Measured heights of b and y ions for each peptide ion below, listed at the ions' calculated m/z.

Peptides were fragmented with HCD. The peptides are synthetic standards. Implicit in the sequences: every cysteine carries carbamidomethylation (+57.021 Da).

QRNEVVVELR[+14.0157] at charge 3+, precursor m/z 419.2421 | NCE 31
mz=189.135, int=24, ion=y1
mz=264.630, int=14, ion=b4 2+
mz=265.668, int=2, ion=y4 2+
mz=302.219, int=89, ion=y2
mz=314.164, int=4, ion=b5 2+
mz=399.210, int=6, ion=b3
mz=431.261, int=41, ion=y3
mz=528.253, int=100, ion=b4
mz=530.330, int=74, ion=y4
mz=627.321, int=52, ion=b5
mz=629.398, int=53, ion=y5
mz=726.389, int=15, ion=b6
mz=728.466, int=2, ion=y6

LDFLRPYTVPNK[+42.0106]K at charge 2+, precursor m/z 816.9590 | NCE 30
mz=147.113, int=11, ion=y1
mz=317.218, int=33, ion=y2
mz=376.187, int=4, ion=b3
mz=431.261, int=8, ion=y3
mz=528.314, int=100, ion=y4
mz=572.827, int=1, ion=y9 2+
mz=627.382, int=7, ion=y5
mz=645.372, int=15, ion=b5
mz=702.904, int=34, ion=y11 2+
mz=728.430, int=3, ion=y6
mz=743.906, int=8, ion=b12 2+
mz=760.417, int=4, ion=y12 2+
mz=905.488, int=5, ion=b7
mz=988.546, int=15, ion=y8
mz=1006.536, int=12, ion=b8
mz=1105.604, int=82, ion=b9
mz=1144.647, int=3, ion=y9
mz=1202.657, int=2, ion=b10
mz=1316.700, int=14, ion=b11
mz=1486.805, int=6, ion=b12

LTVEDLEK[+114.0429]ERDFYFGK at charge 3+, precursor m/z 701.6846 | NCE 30
mz=147.113, int=5, ion=y1
mz=204.134, int=16, ion=y2
mz=215.139, int=29, ion=b2
mz=351.203, int=15, ion=y3
mz=514.266, int=5, ion=y4
mz=558.277, int=2, ion=b5
mz=652.325, int=6, ion=y9 2+
mz=661.334, int=6, ion=y5
mz=716.846, int=12, ion=y10 2+
mz=773.388, int=25, ion=y11 2+
mz=830.902, int=50, ion=y12 2+
mz=895.423, int=89, ion=y13 2+
mz=932.462, int=2, ion=y7
mz=944.957, int=100, ion=y14 2+
mz=995.481, int=47, ion=y15 2+
mz=1061.505, int=3, ion=y8
mz=1303.643, int=2, ion=y9
mz=1432.686, int=2, ion=y10

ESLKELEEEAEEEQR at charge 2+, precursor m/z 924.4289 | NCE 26
mz=175.119, int=12, ion=y1
mz=217.082, int=8, ion=b2
mz=303.178, int=27, ion=y2
mz=330.166, int=12, ion=b3
mz=432.220, int=19, ion=y3
mz=458.261, int=15, ion=b4
mz=561.263, int=23, ion=y4
mz=587.304, int=42, ion=b5
mz=690.305, int=23, ion=y5
mz=700.388, int=35, ion=b6
mz=759.850, int=69, ion=y12 2+
mz=761.342, int=38, ion=y6
mz=816.392, int=42, ion=y13 2+
mz=829.430, int=27, ion=b7
mz=859.908, int=23, ion=y14 2+
mz=890.385, int=38, ion=y7
mz=958.473, int=15, ion=b8
mz=1019.428, int=62, ion=y8
mz=1087.515, int=12, ion=b9
mz=1148.470, int=77, ion=y9
mz=1158.552, int=8, ion=b10
mz=1261.554, int=88, ion=y10
mz=1287.595, int=8, ion=b11
mz=1390.597, int=100, ion=y11
mz=1416.638, int=8, ion=b12
mz=1518.692, int=12, ion=y12
mz=1545.680, int=8, ion=b13
mz=1673.739, int=4, ion=b14

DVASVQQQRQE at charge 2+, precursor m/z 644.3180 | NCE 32
mz=215.103, int=79, ion=b2
mz=276.119, int=4, ion=y2
mz=286.140, int=29, ion=b3
mz=373.172, int=16, ion=b4
mz=408.702, int=3, ion=y6 2+
mz=432.220, int=22, ion=y3
mz=560.279, int=23, ion=y4
mz=688.337, int=45, ion=y5
mz=816.396, int=100, ion=y6
mz=915.464, int=38, ion=y7
mz=1002.496, int=62, ion=y8
mz=1012.517, int=8, ion=b9
mz=1073.533, int=44, ion=y9

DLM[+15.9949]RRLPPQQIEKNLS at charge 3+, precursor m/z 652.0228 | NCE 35
mz=106.050, int=17, ion=y1
mz=219.134, int=43, ion=y2
mz=229.118, int=100, ion=b2
mz=333.177, int=4, ion=y3
mz=344.682, int=17, ion=b5 2+
mz=401.224, int=9, ion=b6 2+
mz=449.750, int=6, ion=b7 2+
mz=461.272, int=8, ion=y4
mz=498.276, int=2, ion=b8 2+
mz=562.306, int=28, ion=b9 2+
mz=577.314, int=8, ion=y10 2+
mz=626.335, int=51, ion=b10 2+
mz=682.877, int=38, ion=b11 2+
mz=747.398, int=92, ion=b12 2+
mz=801.440, int=4, ion=b6
mz=811.446, int=100, ion=b13 2+
mz=868.467, int=40, ion=b14 2+

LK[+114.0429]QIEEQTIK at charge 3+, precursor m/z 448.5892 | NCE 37
mz=147.113, int=51, ion=y1
mz=242.648, int=2, ion=b3 2+
mz=260.197, int=28, ion=y2
mz=356.229, int=31, ion=b2
mz=361.245, int=33, ion=y3
mz=484.288, int=100, ion=b3
mz=489.303, int=21, ion=y4
mz=597.372, int=13, ion=b4
mz=618.346, int=43, ion=y5
mz=726.414, int=3, ion=b5
mz=747.388, int=35, ion=y6
mz=860.472, int=9, ion=y7
mz=983.516, int=2, ion=b7

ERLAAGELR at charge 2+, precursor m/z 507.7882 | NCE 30
mz=175.119, int=38, ion=y1
mz=286.151, int=12, ion=b2
mz=288.203, int=100, ion=y2
mz=399.235, int=2, ion=b3
mz=420.732, int=4, ion=b8 2+
mz=443.267, int=82, ion=y8 2+
mz=470.272, int=2, ion=b4
mz=474.267, int=9, ion=y4
mz=541.309, int=3, ion=b5
mz=545.304, int=15, ion=y5
mz=598.331, int=11, ion=b6
mz=616.341, int=20, ion=y6
mz=727.373, int=82, ion=b7
mz=729.425, int=24, ion=y7
mz=840.457, int=12, ion=b8

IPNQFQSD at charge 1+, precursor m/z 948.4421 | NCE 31
mz=134.045, int=6, ion=y1
mz=211.144, int=28, ion=b2
mz=221.077, int=3, ion=y2
mz=325.187, int=37, ion=b3
mz=349.135, int=20, ion=y3
mz=453.246, int=100, ion=b4
mz=496.204, int=10, ion=y4
mz=600.314, int=61, ion=b5
mz=624.262, int=10, ion=y5
mz=728.373, int=43, ion=b6
mz=738.305, int=5, ion=y6
mz=815.405, int=11, ion=b7
mz=835.358, int=77, ion=y7

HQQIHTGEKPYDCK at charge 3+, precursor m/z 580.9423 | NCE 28
mz=147.113, int=9, ion=y1
mz=266.125, int=21, ion=b2
mz=307.143, int=90, ion=y2
mz=322.667, int=13, ion=b5 2+
mz=373.191, int=8, ion=b6 2+
mz=466.223, int=13, ion=b8 2+
mz=507.267, int=12, ion=b4
mz=530.270, int=31, ion=b9 2+
mz=549.250, int=27, ion=y9 2+
mz=644.326, int=12, ion=b5
mz=682.286, int=34, ion=y5
mz=717.842, int=100, ion=b12 2+
mz=738.351, int=14, ion=y12 2+
mz=797.857, int=10, ion=b13 2+
mz=802.380, int=24, ion=y13 2+
mz=996.445, int=8, ion=y8

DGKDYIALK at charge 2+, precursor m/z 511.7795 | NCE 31
mz=147.113, int=79, ion=y1
mz=173.056, int=3, ion=b2
mz=260.197, int=31, ion=y2
mz=301.151, int=9, ion=b3
mz=331.234, int=29, ion=y3
mz=382.185, int=2, ion=b7 2+
mz=416.178, int=20, ion=b4
mz=425.755, int=30, ion=y7 2+
mz=444.318, int=9, ion=y4
mz=454.266, int=100, ion=y8 2+
mz=579.241, int=11, ion=b5
mz=607.381, int=19, ion=y5
mz=692.325, int=15, ion=b6
mz=722.408, int=60, ion=y6
mz=763.362, int=29, ion=b7
mz=850.503, int=4, ion=y7
mz=876.446, int=11, ion=b8
mz=907.525, int=2, ion=y8

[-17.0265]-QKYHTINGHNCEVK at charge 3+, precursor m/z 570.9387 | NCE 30
mz=147.113, int=42, ion=y1
mz=240.134, int=21, ion=b2
mz=246.181, int=56, ion=y2
mz=393.682, int=17, ion=y6 2+
mz=403.198, int=13, ion=b3
mz=422.193, int=10, ion=y7 2+
mz=463.230, int=5, ion=b8 2+
mz=479.214, int=15, ion=y8 2+
mz=531.759, int=13, ion=b9 2+
mz=535.254, int=12, ion=y4
mz=535.756, int=12, ion=y9 2+
mz=540.257, int=23, ion=b4
mz=586.280, int=41, ion=y10 2+
mz=588.781, int=14, ion=b10 2+
mz=641.304, int=8, ion=b5
mz=649.297, int=35, ion=y5
mz=654.809, int=45, ion=y11 2+
mz=668.796, int=13, ion=b11 2+
mz=733.318, int=100, ion=b12 2+
mz=736.341, int=25, ion=y12 2+
mz=754.388, int=6, ion=b6
mz=782.852, int=28, ion=b13 2+
mz=786.356, int=7, ion=y6
mz=843.378, int=9, ion=y7
mz=925.453, int=4, ion=b8
mz=957.421, int=15, ion=y8

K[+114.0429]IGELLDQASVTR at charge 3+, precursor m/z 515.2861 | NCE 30
mz=175.119, int=11, ion=y1
mz=276.167, int=18, ion=y2
mz=356.229, int=13, ion=b2
mz=375.235, int=19, ion=y3
mz=413.251, int=5, ion=b3
mz=442.248, int=6, ion=b7 2+
mz=445.241, int=3, ion=y8 2+
mz=462.267, int=100, ion=y4
mz=506.277, int=8, ion=b8 2+
mz=533.304, int=87, ion=y5
mz=542.293, int=21, ion=b4
mz=655.377, int=90, ion=b5
mz=661.363, int=33, ion=y6
mz=768.461, int=32, ion=b6
mz=776.390, int=48, ion=y7
mz=883.488, int=18, ion=b7
mz=889.474, int=5, ion=y8
mz=1011.547, int=5, ion=b8

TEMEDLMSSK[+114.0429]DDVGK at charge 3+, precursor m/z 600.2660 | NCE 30
mz=147.113, int=14, ion=y1
mz=204.134, int=40, ion=y2
mz=231.098, int=87, ion=b2
mz=303.203, int=21, ion=y3
mz=362.138, int=6, ion=b3
mz=388.201, int=3, ion=y6 2+
mz=418.230, int=12, ion=y4
mz=431.717, int=8, ion=y7 2+
mz=475.233, int=17, ion=y8 2+
mz=491.181, int=4, ion=b4
mz=533.257, int=24, ion=y5
mz=540.753, int=14, ion=y9 2+
mz=597.295, int=8, ion=y10 2+
mz=606.208, int=12, ion=b5
mz=654.809, int=10, ion=y11 2+
mz=775.394, int=19, ion=y6
mz=784.850, int=29, ion=y13 2+
mz=849.371, int=5, ion=y14 2+
mz=862.427, int=34, ion=y7
mz=949.458, int=100, ion=y8
mz=1080.499, int=41, ion=y9
mz=1193.583, int=6, ion=y10
mz=1308.610, int=9, ion=y11